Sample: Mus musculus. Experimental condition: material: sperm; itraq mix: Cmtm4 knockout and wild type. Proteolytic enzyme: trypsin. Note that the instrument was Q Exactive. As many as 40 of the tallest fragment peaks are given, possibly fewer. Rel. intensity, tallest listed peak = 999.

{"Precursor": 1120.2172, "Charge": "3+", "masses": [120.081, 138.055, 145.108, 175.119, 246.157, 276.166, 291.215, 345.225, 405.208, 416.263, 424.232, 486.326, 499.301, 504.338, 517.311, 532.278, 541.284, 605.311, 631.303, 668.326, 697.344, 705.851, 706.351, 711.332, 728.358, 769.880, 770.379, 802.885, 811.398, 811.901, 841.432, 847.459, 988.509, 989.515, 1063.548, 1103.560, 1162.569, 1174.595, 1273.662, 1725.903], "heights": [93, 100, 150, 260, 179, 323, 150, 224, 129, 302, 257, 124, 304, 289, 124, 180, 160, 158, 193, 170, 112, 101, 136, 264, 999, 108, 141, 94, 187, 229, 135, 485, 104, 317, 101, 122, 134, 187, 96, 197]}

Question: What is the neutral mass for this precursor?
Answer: 3357.630 Da = 3 × (m/z − 1.00728).

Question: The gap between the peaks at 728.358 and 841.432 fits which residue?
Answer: A difference of 113.074 is observed; it matches leucine or isoleucine (L/I), residue mass 113.084.

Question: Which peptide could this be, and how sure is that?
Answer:
1. [iTRAQ4plex]-SK[iTRAQ4plex]PMDFSAGSNQTVLTDESSFLPPEETR: 0.99

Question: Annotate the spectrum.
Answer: {"120.081": "imm F", "145.108": "cleaved tag", "175.119": "y1", "276.166": "y2", "405.208": "y3", "424.232": "b5++", "486.326": "b2-H2O", "504.338": "b2", "532.278": "b7-H2O++", "541.284": "b7++", "605.311": "b9++", "631.303": "y5", "697.344": "b11-NH3++", "705.851": "b11++", "706.351": "b11++ isotope", "711.332": "y6-NH3", "728.358": "y6", "769.880": "b12++", "770.379": "b12++ isotope", "811.398": "b13-H2O++", "811.901": "b13-H2O++ isotope", "841.432": "y7", "847.459": "b5", "988.509": "y8", "1063.548": "b7-H2O", "1162.569": "y10"}